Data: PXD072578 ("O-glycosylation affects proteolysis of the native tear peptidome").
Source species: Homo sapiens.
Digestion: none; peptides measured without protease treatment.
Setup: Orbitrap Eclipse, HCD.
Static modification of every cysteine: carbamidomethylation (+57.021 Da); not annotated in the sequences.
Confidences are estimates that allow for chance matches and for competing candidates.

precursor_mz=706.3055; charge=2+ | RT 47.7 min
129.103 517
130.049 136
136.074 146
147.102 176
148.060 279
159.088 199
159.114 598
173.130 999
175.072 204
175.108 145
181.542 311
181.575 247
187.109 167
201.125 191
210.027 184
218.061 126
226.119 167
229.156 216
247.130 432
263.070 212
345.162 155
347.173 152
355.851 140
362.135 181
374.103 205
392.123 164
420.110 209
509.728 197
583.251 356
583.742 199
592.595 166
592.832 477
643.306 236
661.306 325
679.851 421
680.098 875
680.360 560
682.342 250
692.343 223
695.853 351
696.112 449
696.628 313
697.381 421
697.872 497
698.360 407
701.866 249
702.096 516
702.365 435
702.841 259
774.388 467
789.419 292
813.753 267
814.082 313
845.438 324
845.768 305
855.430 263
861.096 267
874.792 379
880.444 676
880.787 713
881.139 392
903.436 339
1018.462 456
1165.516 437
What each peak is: y1+ (148.060), y2+ (247.130), b4+ (420.110), b6+ (661.306), b7+ (774.388), b8+ (903.436), b9+ (1018.462), b9++ (509.728), b10+ (1165.516), b10++ (583.251), y1-H2O+ (130.049), a2+ (175.072), a4+ (392.123)
Possible sequences:
* DSGCKLLEDM[+15.9949]VE, confident
Modified residues: oxidation on M10; Chemical formula: C56H94N14O24S2; Error: -3.0 ppm; Bonds covered: 7 of 11; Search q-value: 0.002; Protein: Mammaglobin-B (SCGB2A1, O75556); Position in protein: 19-30; Taxon: Homo sapiens; Measured neutral mass: 1410.596 Da; Order taken from the database: D1-C4, K5-L6